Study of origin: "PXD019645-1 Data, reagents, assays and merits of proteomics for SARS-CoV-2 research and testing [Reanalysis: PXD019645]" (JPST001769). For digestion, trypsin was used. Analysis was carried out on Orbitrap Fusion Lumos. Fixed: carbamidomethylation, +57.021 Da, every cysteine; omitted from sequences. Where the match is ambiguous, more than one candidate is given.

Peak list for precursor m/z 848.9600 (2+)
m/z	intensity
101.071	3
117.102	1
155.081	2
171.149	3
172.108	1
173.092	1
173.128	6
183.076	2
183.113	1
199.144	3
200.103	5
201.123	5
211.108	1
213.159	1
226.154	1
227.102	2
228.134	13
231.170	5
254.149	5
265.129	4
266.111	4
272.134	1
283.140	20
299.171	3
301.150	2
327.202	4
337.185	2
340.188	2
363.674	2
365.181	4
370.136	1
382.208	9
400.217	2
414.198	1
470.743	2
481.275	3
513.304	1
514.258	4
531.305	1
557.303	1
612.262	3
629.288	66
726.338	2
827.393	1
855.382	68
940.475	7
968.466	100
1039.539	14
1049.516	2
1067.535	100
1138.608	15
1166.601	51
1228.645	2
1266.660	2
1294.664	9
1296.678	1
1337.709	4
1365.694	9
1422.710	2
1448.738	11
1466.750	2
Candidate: RDIEDPEIVVQATVL
Est. probability: 99%
Modified residues: none; Molecular formula: C74H125N19O26; Precursor mass error: +0.7 ppm; Explained intensity: 92%; Backbone bonds with an ion: 11 of 14; Precursor neutral mass: 1695.905 Da
Fragment annotation: 101.071 (Q immonium), 155.081 (int(AT-H2O)), 171.149 (int(VV-CO)), 172.108 (int(QA-CO)), 173.092 (int(AT)), 173.128 (int(TV-CO)), 183.113 (int(TV-H2O)), 199.144 (int(VV)), 200.103 (int(QA)), 201.123 (int(TV)), 213.159 (y(2)-H2O), 227.102 (int(PE)), 228.134 (int(VQ)), 231.170 (y(2)), 272.134 (b(2)), 283.140 (int(QAT-H2O)), 299.171 (int(VQA)), 301.150 (int(QAT)), 327.202 (int(VVQ)), 340.188 (int(PEI)), 400.217 (int(VQAT)), 513.304 (y(5)-H2O), 514.258 (b(4)), 531.305 (y(5)), 612.262 (b(5)-NH3), 629.288 (b(5)), 726.338 (b(6)), 827.393 (a(7)), 855.382 (b(7)), 940.475 (a(8)), 968.466 (b(8)), 1039.539 (a(9)), 1049.516 (b(9)-H2O), 1067.535 (b(9)), 1138.608 (a(10)), 1166.601 (b(10)), 1266.660 (a(11)), 1294.664 (b(11)), 1337.709 (a(12)), 1365.694 (b(12)), 1448.738 (b(13)-H2O), 1466.750 (b(13))